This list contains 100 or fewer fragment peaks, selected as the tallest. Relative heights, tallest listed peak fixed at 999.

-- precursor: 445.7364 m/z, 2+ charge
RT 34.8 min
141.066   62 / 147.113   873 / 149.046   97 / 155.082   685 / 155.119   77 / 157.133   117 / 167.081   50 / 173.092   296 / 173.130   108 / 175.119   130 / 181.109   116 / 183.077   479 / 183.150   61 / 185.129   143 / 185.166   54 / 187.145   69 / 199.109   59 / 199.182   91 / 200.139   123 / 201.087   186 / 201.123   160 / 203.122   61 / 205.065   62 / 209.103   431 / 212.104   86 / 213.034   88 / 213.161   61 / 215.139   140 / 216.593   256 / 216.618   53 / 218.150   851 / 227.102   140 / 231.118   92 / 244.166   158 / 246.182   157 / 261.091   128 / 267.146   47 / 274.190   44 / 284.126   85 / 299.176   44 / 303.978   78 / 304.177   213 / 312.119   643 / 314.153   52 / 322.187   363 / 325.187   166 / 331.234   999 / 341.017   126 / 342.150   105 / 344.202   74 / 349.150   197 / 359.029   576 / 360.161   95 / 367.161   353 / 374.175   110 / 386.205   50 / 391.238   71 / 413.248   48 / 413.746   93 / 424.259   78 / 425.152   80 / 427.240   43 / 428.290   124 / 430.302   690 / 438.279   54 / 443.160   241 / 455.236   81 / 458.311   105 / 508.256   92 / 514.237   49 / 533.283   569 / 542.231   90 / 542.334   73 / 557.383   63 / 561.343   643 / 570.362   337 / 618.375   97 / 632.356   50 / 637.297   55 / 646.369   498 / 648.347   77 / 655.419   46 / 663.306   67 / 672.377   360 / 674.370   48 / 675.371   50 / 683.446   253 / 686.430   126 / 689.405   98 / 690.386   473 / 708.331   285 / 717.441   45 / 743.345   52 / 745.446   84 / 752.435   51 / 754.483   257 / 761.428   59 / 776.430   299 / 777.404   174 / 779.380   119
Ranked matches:
1. EAEMVLAK [very strong]
Modified residues: none
Molecular formula: C38H67N9O13S
Share of listed intensity explained: 40%
Bonds covered: 7 of 7
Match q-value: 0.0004
Source protein: Microtubule-associated protein 4 (MAP4, P36225)
Position in protein: 255-262
Species: Bos taurus
Neutral mass: 889.458 Da
Order taken from the database: none
Matched peaks: 331.234 y3, 147.113 y1, 218.150 y2, 430.302 y4, 312.119 b3-H2O, 561.343 y5, 183.077 b2-H2O, 690.386 y6, 672.377 y6-H2O, 173.092 a2, 443.160 b4-H2O, 201.087 b2, 201.123 y2-NH3, 200.139 y2-H2O, 342.150 int. EMV-H2O, 360.161 int. EMV, 542.231 b5-H2O, 344.202 int. MVL, 761.428 y7
Likely also present: HAIPNLVK/2 at m/z 446.28, with 209.103 b2, 246.182 y2, 322.187 b3, 533.283 b5, 570.362 y5, 646.369 b6, 683.446 y6, 754.483 y7

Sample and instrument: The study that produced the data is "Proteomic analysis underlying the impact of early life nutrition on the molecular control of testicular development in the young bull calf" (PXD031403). The sample originates from Bos taurus. Sample conditions: material: testes parenchyma. Peptides were produced with trypsin as the protease. Instrument: Q Exactive, HCD.